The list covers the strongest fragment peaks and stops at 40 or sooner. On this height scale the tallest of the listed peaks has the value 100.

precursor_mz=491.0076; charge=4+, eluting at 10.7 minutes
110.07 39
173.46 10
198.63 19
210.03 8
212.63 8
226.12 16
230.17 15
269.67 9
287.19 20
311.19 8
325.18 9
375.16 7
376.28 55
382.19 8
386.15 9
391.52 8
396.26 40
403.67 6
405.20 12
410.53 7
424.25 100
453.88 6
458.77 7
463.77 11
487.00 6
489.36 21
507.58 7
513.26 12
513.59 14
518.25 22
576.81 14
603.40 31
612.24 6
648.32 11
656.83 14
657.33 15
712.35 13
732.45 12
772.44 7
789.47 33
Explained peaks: immonium H (110.07) | b2++ (212.63) | PQ internal (226.12) | intact tag (230.17) | b1 (287.19) | b4++ (325.18) | y1 (376.28) | PQC[+57.0215] internal (386.15) | b8+++ (391.52) | a2 (396.26) | b5++ (405.20) | b9+++ (410.53) | b2 (424.25) | y6++ (463.77) | y2 (489.36) | y11+++ (513.26) | y11+++ M+1 (513.59) | b7++ (518.25) | y8++ (576.81) | y3 (603.40) | PQC[+57.0215]PE internal (612.24) | y9-NH3++ (648.32) | y9++ (656.83) | y9++ M+1 (657.33) | y10-NH3++ (712.35) | y4 (732.45) | y5-NH3 (772.44) | y5 (789.47)
ID: [+229.1629]-GHPQC[+57.0215]PEHGENLK[+229.1629] (firm, 99%)
Modified residues: a TMT 6/10/11-plex tag on the N-terminus, carbamidomethylation on C5 and a TMT 6/10/11-plex tag on K13; Monoisotopic mass: 1959.9991 Da; Precursor mass error: +1.1 ppm; Matched intensity: 85%; From protein: E3 ubiquitin-protein ligase TRIM69 (TRIM69, Q86WT6); Residues: 111-123; Protein's organism: Homo sapiens; Neutral mass: 1960.001 Da; Order not shown by the fragments: P3-Q4, P6-E7

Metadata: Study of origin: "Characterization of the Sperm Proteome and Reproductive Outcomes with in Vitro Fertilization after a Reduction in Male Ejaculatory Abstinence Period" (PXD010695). The sample was obtained from Homo sapiens. Recorded for this sample: material: sperm from semen; clinical group: normal. enzyme=trypsin. The spectra come from Orbitrap Fusion, and fragmentation was by HCD.